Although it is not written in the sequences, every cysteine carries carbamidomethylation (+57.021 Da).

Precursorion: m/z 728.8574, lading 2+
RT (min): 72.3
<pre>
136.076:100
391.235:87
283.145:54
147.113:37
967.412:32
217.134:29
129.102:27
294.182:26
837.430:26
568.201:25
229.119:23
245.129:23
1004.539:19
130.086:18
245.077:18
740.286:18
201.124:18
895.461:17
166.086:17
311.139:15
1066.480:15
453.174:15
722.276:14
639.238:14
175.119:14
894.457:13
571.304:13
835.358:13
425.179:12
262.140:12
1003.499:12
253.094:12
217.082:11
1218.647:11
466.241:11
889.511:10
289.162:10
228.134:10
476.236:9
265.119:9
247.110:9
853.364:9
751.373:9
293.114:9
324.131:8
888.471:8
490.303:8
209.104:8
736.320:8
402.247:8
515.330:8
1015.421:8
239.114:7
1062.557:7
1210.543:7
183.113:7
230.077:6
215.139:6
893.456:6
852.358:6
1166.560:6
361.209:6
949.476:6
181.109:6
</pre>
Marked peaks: y1 +K (147.113); y2 +F (294.182); y3 +P (391.235); y4 +V (490.303); y8 (889.511); y9 +D (1004.539); y10^2 +H (571.304); b2 +DE (245.077); b4 +AH (453.174); b5 +D (568.201); b6 +A (639.238); b7 +T (740.286); b8 +L (853.364); b9 +N (967.412); b10 +V (1066.480); y1-18 (129.102); y1-17 (130.086); b7-18 (722.276); b8-18 (835.358); a2 (217.082); a4 (425.179); internal AHD (324.131)
Assignment: DEAHDATLNVPFK
Confidence: almost certain, 99%
Modifications: none
Backbone bonds with an ion: 11 of 12
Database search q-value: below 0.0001
From protein: Tyrosine phenol-lyase (tpl, Q8RHM6)
Protein positions: 146-158
Observed mass: 1455.700 Da
Order taken from the database: D1-E2

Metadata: The sample material stems from Fusobacterium nucleatum subsp. nucleatum ATCC 23726. Experimental condition: strain: ATCC 23726; material: cells; genome: NZ_CP028109.1. Protein cleavage by trypsin. Recorded with HCD fragmentation (instrument: Orbitrap Fusion).